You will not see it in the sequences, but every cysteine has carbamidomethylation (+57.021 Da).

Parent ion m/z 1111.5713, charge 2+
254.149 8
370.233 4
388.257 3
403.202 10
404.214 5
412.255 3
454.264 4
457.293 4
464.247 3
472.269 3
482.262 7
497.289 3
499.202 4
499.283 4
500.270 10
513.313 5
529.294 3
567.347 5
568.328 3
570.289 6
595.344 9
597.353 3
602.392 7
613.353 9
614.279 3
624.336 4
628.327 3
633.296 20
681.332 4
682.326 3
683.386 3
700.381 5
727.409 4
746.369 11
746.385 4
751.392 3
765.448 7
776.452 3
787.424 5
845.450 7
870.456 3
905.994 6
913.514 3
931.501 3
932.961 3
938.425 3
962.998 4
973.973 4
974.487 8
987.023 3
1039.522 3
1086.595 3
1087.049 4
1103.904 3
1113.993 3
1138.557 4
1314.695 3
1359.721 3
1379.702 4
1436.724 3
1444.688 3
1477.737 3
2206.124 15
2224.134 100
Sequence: EGITVLSSGLQYEVLTEGNGR
Confidence: 0.90
Modified residues: none
Mass error: +2.4 ppm
Matched intensity: 24%
Cleavages seen: 9 of 20
Protein match: Peptidyl-prolyl cis-trans isomerase (Fjoh_3911, A5FCZ3)
Species: Flavobacterium johnsoniae
Order not shown by the fragments: E1-V5, G9-Y12, T16-E17, G18-R21
Annotation:
633.296	y6
500.270	b5
403.202	y4
595.344	b6-H2O
613.353	b6
974.487	y9
482.262	b5-H2O
845.450	y8
787.424	b8
700.381	b7
746.385	y7
681.332	y12-NH3++

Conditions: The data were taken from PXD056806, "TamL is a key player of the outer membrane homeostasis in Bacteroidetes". The sample was taken from Flavobacterium johnsoniae. Conditions of this sample: medium: CYE medium. The peptides come from proteins digested with trypsin. MS used: timsTOF Pro.